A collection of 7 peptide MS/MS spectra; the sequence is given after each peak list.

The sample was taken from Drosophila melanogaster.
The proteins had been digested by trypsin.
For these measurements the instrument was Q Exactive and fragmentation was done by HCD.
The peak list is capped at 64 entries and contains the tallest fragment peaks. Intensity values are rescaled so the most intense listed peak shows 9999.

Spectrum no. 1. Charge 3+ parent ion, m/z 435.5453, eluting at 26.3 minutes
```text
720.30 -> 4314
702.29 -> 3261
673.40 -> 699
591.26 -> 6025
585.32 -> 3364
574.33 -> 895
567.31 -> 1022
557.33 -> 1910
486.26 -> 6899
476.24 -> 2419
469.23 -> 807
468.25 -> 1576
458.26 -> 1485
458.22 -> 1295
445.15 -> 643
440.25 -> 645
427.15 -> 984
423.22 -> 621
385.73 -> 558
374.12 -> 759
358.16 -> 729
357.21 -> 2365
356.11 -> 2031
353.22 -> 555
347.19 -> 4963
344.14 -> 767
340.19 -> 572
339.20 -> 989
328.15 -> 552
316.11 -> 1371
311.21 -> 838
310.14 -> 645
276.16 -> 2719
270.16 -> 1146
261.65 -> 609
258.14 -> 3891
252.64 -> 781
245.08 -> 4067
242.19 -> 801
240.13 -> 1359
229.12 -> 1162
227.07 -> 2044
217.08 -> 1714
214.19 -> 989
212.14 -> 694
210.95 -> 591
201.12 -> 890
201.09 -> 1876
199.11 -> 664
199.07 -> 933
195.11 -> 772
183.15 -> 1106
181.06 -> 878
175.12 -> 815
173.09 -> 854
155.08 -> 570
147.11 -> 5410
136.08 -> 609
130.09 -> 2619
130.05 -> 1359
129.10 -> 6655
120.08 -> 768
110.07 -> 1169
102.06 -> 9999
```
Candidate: KLDEVEDEAEK
Reliability: near certain
Organism: Drosophila melanogaster
Ion assignments: imm(E) = 102.06, y1-H2O+ = 129.10, y1-NH3+ = 130.09, y1+ = 147.11, internal EA-CO = 173.09, internal EA = 201.09, internal LD-CO = 201.12, a2+ = 214.19, internal DE-CO = 217.08, internal DE-H2O = 227.07, internal LD = 229.12, b2+ = 242.19, internal DE = 245.08, y2-H2O+ = 258.14, y2+ = 276.16, internal DEA = 316.11, b3-H2O+ = 339.20, b3-NH3+ = 340.19, internal DEV = 344.14, y3+ = 347.19, internal EDE-H2O = 356.11, b3+ = 357.21, internal LDE = 358.16, internal EDE = 374.12, internal EDEA = 445.15, a4+ = 458.26, b4-H2O+ = 468.25, y4+ = 476.24, b4+ = 486.26, a5+ = 557.33, b5-H2O+ = 567.31, b5+ = 585.32, y5+ = 591.26, y6-H2O+ = 702.29, y6+ = 720.30

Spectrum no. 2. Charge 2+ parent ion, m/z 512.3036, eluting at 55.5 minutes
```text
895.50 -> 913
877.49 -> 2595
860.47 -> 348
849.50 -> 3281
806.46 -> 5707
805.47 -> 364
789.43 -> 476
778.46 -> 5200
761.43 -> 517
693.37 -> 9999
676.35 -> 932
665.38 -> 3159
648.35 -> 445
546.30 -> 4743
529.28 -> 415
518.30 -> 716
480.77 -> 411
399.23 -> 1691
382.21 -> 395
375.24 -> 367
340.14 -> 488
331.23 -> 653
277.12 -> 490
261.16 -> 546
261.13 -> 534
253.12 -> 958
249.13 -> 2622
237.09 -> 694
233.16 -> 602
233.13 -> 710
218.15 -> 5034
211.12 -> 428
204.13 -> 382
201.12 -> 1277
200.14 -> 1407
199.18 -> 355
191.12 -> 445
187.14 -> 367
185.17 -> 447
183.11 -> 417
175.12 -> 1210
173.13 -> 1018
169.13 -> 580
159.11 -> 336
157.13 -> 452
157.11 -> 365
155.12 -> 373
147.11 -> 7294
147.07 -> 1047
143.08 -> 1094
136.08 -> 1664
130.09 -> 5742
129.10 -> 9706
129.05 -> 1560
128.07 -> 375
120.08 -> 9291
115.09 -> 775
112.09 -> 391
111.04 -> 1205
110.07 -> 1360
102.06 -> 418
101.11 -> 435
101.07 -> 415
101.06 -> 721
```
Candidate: RLEFFLAK
Reliability: near certain
Organism: Drosophila melanogaster
Ion assignments: imm(K) = 101.11, imm(E) = 102.06, imm(R-NH3) = 112.09, imm(F) = 120.08, y1-H2O+ = 129.10, y1-NH3+ = 130.09, y1+ = 147.11, y2-H2O+ = 200.14, y2-NH3+ = 201.12, y2+ = 218.15, internal FL-CO = 233.16, internal FL = 261.16, y3+ = 331.23, b3+ = 399.23, a4+ = 518.30, b4-NH3+ = 529.28, b4+ = 546.30, a5+ = 665.38, b5-NH3+ = 676.35, b5+ = 693.37, a6+ = 778.46, b6-NH3+ = 789.43, b6+ = 806.46, a7+ = 849.50, b7-NH3+ = 860.47, b7+ = 877.49

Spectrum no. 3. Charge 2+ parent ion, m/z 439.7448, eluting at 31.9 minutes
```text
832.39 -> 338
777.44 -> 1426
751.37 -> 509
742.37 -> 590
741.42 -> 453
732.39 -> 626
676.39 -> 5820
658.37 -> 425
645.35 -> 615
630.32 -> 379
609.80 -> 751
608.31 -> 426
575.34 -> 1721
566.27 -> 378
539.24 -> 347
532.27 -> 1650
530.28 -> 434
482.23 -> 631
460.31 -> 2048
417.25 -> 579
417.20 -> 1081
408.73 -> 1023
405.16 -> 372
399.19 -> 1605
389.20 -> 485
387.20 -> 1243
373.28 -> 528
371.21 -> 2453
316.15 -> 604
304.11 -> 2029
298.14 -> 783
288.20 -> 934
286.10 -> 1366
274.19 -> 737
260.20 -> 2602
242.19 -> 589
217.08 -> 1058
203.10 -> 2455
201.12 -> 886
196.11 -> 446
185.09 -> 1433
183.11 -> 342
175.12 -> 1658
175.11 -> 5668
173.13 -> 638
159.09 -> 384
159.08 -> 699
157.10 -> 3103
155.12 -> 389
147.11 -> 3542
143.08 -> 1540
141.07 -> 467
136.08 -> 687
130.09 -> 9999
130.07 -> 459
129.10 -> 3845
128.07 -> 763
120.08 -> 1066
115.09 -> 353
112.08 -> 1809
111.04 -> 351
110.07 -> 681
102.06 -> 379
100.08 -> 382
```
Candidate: TTTDSLLK
Reliability: near certain
Ion assignments: y1-H2O+ = 129.10, y1-NH3+ = 130.09, y1+ = 147.11, internal SL-CO = 173.13, a2+ = 175.11, internal SL-H2O = 183.11, b2-H2O+ = 185.09, internal SL = 201.12, b2+ = 203.10, internal TD = 217.08, y2-H2O+ = 242.19, y2+ = 260.20, internal TDS-H2O = 286.10, internal DSL-H2O = 298.14, internal TDS = 304.11, internal DSL = 316.15, y3+ = 373.28, internal TTDS = 405.16, internal TDSL = 417.20, y4+ = 460.31, y5+ = 575.34, y6-H2O+ = 658.37, y6+ = 676.39, y7+ = 777.44

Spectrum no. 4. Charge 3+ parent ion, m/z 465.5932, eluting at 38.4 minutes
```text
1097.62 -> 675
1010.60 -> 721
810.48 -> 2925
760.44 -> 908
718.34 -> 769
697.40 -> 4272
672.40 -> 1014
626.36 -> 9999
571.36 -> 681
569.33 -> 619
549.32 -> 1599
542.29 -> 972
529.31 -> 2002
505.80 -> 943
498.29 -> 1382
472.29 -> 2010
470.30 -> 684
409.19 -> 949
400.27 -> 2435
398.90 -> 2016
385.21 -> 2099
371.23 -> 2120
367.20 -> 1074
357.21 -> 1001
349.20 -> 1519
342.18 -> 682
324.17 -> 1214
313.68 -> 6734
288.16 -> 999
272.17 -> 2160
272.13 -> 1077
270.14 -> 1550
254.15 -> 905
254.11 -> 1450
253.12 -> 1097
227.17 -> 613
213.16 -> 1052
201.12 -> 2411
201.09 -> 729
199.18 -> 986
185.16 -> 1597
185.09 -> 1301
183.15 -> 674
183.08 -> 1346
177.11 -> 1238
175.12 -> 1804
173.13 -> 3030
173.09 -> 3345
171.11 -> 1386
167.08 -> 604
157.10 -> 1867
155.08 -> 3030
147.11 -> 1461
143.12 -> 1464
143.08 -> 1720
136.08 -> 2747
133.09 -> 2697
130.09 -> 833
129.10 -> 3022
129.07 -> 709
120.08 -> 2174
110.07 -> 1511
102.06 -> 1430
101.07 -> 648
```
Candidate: EAPSSLLAPEKPR
Reliability: near certain
Organism: Drosophila melanogaster
Ion assignments: a1+ = 102.06, internal PS-CO = 157.10, internal PS-H2O = 167.08, a2+ = 173.09, internal SL-CO = 173.13, y1+ = 175.12, b2-H2O+ = 183.08, internal PS = 185.09, internal LL-CO = 199.18, b2+ = 201.09, internal SL = 201.12, internal LL = 227.17, internal PSS-H2O = 254.11, a3+ = 270.14, internal PSS = 272.13, y2+ = 272.17, internal SSL = 288.16, y5++ = 313.68, y6++ = 349.20, internal PSSL = 385.21, y11+++ = 398.90, y3+ = 400.27, internal PSSLL = 498.29, y9++ = 505.80, y4+ = 529.31, y10++ = 549.32, internal PSSLLA = 569.33, y5+ = 626.36, y6+ = 697.40, y7+ = 810.48, y9+ = 1010.60

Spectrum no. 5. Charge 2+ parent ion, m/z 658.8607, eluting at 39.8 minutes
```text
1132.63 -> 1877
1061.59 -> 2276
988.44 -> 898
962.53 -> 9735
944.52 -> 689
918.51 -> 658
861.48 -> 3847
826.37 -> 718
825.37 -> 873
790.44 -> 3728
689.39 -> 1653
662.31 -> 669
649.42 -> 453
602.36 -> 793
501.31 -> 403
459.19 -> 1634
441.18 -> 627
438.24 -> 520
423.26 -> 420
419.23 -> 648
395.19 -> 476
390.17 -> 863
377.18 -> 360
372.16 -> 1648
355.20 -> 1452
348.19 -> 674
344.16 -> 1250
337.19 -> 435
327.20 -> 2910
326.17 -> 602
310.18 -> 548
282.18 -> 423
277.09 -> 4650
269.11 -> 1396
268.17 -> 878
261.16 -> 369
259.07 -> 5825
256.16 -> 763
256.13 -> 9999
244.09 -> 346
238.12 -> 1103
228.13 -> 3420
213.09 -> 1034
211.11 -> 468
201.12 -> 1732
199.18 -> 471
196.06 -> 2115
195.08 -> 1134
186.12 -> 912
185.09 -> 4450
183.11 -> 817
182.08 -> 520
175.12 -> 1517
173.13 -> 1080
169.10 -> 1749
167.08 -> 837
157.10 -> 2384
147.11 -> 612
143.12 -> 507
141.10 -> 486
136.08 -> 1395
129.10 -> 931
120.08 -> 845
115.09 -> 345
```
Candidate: SPAISATSTAAAIR
Reliability: near certain
Organism: Drosophila melanogaster
Ion assignments: a2+ = 157.10, b2-H2O+ = 167.08, y1+ = 175.12, b2+ = 185.09, a3+ = 228.13, b3-H2O+ = 238.12, b3+ = 256.13, internal AAI = 256.16, internal PAI = 282.18, internal AAAI = 327.20, b5-H2O+ = 438.24, y5+ = 501.31, y6+ = 602.36, y7+ = 689.39, y8+ = 790.44, y9+ = 861.48, y11+ = 1061.59, y12+ = 1132.63

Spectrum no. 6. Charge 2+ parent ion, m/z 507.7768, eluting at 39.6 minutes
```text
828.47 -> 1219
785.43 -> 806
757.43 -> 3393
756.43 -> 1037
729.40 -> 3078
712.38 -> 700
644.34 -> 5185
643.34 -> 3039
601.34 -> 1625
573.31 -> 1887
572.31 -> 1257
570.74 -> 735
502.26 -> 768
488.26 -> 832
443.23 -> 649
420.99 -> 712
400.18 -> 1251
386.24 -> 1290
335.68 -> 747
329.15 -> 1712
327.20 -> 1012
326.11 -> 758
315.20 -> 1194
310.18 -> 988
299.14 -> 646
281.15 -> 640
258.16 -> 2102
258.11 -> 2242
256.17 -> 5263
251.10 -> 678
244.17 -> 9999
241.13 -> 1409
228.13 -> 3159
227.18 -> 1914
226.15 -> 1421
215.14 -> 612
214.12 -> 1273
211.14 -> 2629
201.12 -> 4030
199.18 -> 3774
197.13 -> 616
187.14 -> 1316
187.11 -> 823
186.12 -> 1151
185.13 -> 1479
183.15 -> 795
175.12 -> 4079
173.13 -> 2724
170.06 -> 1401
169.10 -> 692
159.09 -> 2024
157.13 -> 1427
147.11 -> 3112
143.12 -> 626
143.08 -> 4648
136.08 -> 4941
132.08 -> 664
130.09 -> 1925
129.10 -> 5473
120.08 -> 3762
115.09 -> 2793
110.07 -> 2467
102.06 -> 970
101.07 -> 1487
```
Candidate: WVQLQNAR
Reliability: very likely
Organism: Drosophila melanogaster
Ion assignments: imm(Q) = 101.07, imm(W) = 159.09, y1+ = 175.12, a2+ = 258.16, y4+ = 488.26, y5+ = 601.34, y6-NH3+ = 712.38, y6+ = 729.40, y7+ = 828.47

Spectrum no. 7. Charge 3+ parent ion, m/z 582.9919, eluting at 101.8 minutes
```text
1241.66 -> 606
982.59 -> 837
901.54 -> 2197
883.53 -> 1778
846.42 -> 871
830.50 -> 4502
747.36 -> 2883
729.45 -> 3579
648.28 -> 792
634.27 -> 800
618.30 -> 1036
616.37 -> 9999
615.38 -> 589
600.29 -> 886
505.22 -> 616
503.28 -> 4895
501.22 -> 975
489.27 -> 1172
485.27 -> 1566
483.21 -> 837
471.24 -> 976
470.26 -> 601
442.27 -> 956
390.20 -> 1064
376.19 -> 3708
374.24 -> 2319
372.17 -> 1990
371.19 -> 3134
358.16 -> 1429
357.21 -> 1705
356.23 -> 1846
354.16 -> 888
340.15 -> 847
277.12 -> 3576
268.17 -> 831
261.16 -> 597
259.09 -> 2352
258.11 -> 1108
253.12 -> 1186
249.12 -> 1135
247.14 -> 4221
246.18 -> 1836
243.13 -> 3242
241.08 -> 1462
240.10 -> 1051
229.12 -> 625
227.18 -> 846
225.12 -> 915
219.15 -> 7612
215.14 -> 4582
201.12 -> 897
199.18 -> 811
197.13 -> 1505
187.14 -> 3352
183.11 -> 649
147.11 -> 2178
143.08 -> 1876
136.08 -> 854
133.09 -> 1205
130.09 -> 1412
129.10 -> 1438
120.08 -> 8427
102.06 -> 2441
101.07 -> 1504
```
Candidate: VFEIEEVATLLEQVK
Reliability: near certain
Organism: Drosophila melanogaster
Ion assignments: imm(Q) = 101.07, imm(E) = 102.06, imm(F) = 120.08, y1-H2O+ = 129.10, y1-NH3+ = 130.09, y1+ = 147.11, internal TL-CO = 187.14, internal TL-H2O = 197.13, internal LL-CO = 199.18, internal EV-CO = 201.12, internal TL = 215.14, a2+ = 219.15, internal EI-H2O = 225.12, internal LL = 227.18, internal EV = 229.12, internal EQ-H2O = 240.10, internal EE-H2O = 241.08, internal EI = 243.13, y2+ = 246.18, b2+ = 247.14, internal FE-CO = 249.12, internal EQ = 258.11, internal EE = 259.09, internal FE = 277.12, internal EEV-H2O = 340.15, internal EIE-H2O = 354.16, y6-H2O++ = 356.23, y3-NH3+ = 357.21, internal EEV = 358.16, internal LEQ = 371.19, internal EIE = 372.17, y3+ = 374.24, b3+ = 376.19, internal FEI = 390.20, y8-H2O++ = 442.27, internal LEQV = 470.26, internal IEEV = 471.24, y4-H2O+ = 485.27, b4+ = 489.27, internal EIEE = 501.22, y4+ = 503.28, y5+ = 616.37, y6+ = 729.45, b6+ = 747.36, y7+ = 830.50, b7+ = 846.42, y8-H2O+ = 883.53, y8+ = 901.54, y9-H2O+ = 982.59, y11-NH3+ = 1241.66